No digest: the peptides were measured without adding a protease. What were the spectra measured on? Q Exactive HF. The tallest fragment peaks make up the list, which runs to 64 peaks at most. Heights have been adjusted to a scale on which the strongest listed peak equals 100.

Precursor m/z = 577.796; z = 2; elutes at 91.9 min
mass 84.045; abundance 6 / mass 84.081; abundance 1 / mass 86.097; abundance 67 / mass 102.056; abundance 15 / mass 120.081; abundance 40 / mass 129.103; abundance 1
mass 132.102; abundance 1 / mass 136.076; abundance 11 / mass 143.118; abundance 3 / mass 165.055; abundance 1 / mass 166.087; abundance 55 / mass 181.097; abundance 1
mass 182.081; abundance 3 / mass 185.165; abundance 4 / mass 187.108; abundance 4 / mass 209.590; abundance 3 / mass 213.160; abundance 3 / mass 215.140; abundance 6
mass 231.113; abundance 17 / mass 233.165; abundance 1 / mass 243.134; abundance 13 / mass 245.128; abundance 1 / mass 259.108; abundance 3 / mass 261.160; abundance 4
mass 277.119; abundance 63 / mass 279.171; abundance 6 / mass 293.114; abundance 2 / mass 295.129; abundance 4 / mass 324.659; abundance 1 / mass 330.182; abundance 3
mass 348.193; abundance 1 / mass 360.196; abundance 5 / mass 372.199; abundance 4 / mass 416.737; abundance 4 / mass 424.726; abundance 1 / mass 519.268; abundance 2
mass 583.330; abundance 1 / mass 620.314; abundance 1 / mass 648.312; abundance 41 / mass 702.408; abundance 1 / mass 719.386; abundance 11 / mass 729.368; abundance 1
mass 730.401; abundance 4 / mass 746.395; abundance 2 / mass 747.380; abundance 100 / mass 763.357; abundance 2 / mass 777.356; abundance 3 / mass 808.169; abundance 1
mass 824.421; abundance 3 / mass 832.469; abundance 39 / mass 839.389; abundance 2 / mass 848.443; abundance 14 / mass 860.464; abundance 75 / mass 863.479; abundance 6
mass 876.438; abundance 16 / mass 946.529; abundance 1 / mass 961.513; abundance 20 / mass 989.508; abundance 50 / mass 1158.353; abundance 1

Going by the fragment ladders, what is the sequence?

The precursor's neutral mass is 1153.577 Da, given m/z 577.796 and charge 2+.

b ladder from the N-terminus, baseline proton = 1.007:
b? 372.199: +371.192 = a gap that this step does not resolve
b? 519.268: +147.069 = F
b? 648.312: +129.044 = E
b? 747.380: +99.068 = V
b? 860.464: +113.084 = L/I
b? 989.508: +129.044 = E
Going from the last b ion to the whole peptide (MH+ minus water): 147.07 = F

That gives [371.192 Da]FEVLEF; these steps do not settle the rest. I and L are not distinguished.

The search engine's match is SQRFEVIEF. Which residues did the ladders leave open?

SQR accounts for the 371.192 gap (calc. 371.192).
Its calculated mass is 1153.577 Da, and the precursor gives 1153.577.

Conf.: 0.99
Interpreted peaks:
| m/z | ion |
|---|---|
| 166.09 | y1 |
| 295.13 | y2 |
| 372.20 | b3 |
| 519.27 | b4 |
| 648.31 | b5 |
| 324.66 | b5++ |
| 747.38 | b6 |
| 860.46 | b7 |
| 989.51 | b8 |
| 277.12 | y2-H2O |
| 729.37 | b6-H2O |
| 620.31 | a5 |
| 719.39 | a6 |
| 832.47 | a7 |
| 961.51 | a8 |
| 185.17 | internal VI-CO |
| 213.16 | internal VI |
| 215.14 | internal IE-CO |
| 243.13 | internal IE |
| 84.05 | immonium E-H2O |
| 86.10 | immonium L/I |
| 102.06 | immonium E |
| 120.08 | immonium F |